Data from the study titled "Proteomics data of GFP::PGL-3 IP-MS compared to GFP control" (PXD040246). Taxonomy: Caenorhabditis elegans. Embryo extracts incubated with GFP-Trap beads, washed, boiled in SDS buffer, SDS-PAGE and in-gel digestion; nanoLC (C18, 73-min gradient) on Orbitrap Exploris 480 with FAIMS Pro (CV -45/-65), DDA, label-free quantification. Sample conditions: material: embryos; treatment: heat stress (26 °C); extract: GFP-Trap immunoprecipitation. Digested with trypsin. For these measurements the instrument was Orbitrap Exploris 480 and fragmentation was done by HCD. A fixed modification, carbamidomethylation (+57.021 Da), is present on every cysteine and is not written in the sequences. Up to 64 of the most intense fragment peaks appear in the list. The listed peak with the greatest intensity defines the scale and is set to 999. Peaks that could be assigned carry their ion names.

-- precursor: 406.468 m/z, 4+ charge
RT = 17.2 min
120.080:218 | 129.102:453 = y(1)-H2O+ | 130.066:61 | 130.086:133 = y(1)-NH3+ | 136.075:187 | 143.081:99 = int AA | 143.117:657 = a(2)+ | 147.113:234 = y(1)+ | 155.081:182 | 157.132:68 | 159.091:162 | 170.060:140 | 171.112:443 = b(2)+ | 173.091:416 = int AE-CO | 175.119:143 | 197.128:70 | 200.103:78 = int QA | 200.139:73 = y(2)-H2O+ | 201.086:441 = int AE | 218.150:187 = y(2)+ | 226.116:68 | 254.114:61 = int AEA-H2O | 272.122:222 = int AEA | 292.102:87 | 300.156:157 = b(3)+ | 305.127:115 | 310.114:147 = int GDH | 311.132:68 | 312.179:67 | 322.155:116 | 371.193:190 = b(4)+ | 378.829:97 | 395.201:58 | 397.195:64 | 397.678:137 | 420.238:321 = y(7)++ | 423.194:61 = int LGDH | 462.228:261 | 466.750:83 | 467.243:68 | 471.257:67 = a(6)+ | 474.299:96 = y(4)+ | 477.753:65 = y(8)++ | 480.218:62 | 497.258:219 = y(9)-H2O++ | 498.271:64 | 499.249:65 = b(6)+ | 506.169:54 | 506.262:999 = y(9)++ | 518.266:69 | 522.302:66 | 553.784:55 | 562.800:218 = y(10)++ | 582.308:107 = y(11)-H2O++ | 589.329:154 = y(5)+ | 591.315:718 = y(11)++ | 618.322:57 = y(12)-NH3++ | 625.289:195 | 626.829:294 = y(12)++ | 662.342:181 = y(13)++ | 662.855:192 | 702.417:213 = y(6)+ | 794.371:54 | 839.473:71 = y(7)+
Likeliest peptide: VAEAAGLGDHIDKQAK (99%)
Mods: none; Elemental formula: C69H115N21O24; Theoretical neutral mass: 1621.8424 Da; Taxon: Caenorhabditis elegans; Precursor neutral mass: 1621.843 Da; Order not fixed by the main ion series: V1-A2, K13-Q14